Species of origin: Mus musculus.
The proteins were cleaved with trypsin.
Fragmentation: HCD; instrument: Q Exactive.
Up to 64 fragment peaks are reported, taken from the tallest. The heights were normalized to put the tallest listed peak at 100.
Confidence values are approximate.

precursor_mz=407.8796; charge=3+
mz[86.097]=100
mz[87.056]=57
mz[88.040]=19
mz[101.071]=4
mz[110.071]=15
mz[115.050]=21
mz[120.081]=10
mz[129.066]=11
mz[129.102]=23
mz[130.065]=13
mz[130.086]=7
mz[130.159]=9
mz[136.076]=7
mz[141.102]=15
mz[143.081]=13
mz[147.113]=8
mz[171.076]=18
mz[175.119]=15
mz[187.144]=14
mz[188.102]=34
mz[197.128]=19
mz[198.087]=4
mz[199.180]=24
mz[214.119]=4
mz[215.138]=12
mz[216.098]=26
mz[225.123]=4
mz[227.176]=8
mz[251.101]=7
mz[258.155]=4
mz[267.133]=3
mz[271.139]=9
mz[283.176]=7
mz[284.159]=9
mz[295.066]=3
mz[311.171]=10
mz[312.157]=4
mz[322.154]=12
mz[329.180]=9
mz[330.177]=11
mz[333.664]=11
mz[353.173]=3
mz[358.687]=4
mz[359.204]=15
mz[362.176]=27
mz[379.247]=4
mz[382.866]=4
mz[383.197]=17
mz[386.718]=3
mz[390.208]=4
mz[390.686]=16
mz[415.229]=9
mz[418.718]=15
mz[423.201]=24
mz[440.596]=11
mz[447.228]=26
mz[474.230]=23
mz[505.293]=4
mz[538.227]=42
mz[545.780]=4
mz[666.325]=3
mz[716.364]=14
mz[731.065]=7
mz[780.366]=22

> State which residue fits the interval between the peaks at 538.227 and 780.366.
The spacing comes out at 242.139. That corresponds to lysine (K) with a diglycine remnant of ubiquitin, residue mass 242.138.

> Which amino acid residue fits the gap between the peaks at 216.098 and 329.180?
The spacing of 113.082 matches leucine or isoleucine (L/I), whose residue mass is 113.084.

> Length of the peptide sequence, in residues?
9 amino acid residues.

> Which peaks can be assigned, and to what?
y1 175.119 | y2 322.154 | y3 423.201 | y4 538.227 | y5 780.366 | y5++ 390.686 | y6++ 447.228 | b2 216.098 | b3 329.180 | y2-CH4SO 258.155 | y3-CH4SO 359.204 | y4-CH4SO 474.230 | y5-CH4SO 716.364 | y5-CH4SO++ 358.687 | y6-CH4SO++ 415.229 | y8-NH3++ 545.780 | b2-H2O 198.087 | b3-H2O 311.171 | b3-NH3 312.157 | a1 87.056 | a2 188.102 | internal-TL-CO 187.144 | internal-TL-H2O 197.128 | internal-LI-CO 199.180 | internal-TL 215.138 | internal-LI 227.176 | immonium L/I 86.097 | immonium D 88.040

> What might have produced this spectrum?
NTLIK(gg)DTM(ox)R
ID confidence: almost certain

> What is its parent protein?
Exportin-T (Xpot, Q9CRT8), residues 169 to 177.